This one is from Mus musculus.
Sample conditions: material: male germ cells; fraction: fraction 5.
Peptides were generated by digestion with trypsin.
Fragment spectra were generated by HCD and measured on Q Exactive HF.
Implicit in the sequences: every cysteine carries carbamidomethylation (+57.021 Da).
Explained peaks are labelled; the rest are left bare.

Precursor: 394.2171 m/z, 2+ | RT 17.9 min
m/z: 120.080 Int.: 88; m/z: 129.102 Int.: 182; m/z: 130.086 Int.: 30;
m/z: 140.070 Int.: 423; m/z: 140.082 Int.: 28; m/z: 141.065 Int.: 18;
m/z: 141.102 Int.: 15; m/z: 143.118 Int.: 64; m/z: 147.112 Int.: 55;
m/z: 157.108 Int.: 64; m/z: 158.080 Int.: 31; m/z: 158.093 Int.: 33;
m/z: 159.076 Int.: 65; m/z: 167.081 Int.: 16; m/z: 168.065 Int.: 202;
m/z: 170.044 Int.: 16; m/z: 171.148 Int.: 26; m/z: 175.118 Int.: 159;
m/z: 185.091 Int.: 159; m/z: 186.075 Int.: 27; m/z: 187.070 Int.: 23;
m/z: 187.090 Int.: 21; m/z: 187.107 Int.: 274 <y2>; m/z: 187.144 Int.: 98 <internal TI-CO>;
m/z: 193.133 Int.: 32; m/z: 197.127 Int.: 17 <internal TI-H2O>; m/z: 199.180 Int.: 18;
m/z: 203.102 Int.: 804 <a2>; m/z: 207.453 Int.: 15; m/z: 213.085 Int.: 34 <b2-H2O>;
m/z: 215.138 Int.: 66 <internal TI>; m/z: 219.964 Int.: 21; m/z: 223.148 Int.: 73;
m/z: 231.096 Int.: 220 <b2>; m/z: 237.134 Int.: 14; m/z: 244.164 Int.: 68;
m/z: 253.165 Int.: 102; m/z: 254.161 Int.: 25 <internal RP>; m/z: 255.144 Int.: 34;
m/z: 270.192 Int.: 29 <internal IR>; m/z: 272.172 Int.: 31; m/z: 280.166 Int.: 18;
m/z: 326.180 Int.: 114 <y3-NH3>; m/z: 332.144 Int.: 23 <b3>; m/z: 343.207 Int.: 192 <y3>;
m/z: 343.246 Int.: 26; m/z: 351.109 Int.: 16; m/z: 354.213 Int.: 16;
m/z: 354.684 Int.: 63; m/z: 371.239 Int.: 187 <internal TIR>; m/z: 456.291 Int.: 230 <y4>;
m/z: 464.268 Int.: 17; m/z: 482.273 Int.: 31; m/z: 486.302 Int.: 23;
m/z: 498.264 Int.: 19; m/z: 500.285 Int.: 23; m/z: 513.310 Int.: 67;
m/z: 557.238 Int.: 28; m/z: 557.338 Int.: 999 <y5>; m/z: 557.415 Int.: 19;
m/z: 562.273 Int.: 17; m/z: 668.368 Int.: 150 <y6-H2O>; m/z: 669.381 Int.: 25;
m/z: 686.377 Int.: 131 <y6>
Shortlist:
  TETIRPA [almost certain, 98%]
PTMs: none | Molecular formula: C33H58N10O12 | Calculated monoisotopic mass: 786.4236 Da | Matched intensity: 58% | Backbone bonds with an ion: 5 of 6 | Species: Mus musculus | Observed mass: 786.420 Da | Order not fixed by the main ion series: P6-A7